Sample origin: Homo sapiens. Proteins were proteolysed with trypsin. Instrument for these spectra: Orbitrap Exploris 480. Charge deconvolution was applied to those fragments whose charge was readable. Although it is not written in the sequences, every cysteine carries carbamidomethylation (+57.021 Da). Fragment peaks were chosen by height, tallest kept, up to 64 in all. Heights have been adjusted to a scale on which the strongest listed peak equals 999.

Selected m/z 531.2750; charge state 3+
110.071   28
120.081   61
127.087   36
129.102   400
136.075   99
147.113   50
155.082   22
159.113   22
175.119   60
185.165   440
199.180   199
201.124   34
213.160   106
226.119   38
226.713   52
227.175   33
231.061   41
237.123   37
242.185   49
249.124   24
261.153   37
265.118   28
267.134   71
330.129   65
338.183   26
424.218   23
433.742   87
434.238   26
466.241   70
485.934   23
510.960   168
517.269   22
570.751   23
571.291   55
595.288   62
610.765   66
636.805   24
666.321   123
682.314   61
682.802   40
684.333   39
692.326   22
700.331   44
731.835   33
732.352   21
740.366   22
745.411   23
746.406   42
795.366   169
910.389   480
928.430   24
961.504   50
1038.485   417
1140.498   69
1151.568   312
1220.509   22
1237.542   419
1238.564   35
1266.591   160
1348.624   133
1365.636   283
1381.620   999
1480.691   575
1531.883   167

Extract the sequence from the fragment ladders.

Neutral mass 1590.803 Da (precursor m/z 531.2750, 3+).

In the y series, reading runs from the C-terminus and begins at water plus a proton (19.018):
y1 147.113: +128.095 = K
y2 261.153: +114.040 = N
y3 424.218: +163.065 = Y
y4 571.291: +147.073 = F
y5 700.331: +129.040 = E
y7 928.430: +228.099 = possibly D + L/I, or E + V, or M + P, or N + N
y9 1140.498: +212.068 = possibly D + P
y10 1237.542: +97.044 = P
y11 1365.636: +128.094 = K
From the final y ion to the whole peptide (MH+): 226.17 = maybe L/I + L/I

These singly charged ions give only part of the sequence: (226.17 Da)KP(212.068 Da)(228.099 Da)EFYNK.

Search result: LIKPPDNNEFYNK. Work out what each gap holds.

226.17: LI, 226.168 by calculation
212.068: PD, 212.080 by calculation
228.099: NN, 228.086 by calculation
Calculated mass 1590.804 Da; observed 1590.803 Da.

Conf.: 99%
Assignments: y1 at 147.113; y2 at 261.153; y3 at 424.218; y4 at 571.291; y5 at 700.331; y7 at 928.430; y9 at 1140.498; y9(2+) at 570.751; y10 at 1237.542; y11 at 1365.636; b2 at 227.175; y1-H2O at 129.102; y5-H2O at 682.314; y7-H2O at 910.389; y10-NH3 at 1220.509; y10-NH3(2+) at 610.765; y11-NH3 at 1348.624; b10-NH3 at 1151.568; a2 at 199.180; immonium F at 120.081; immonium Y at 136.075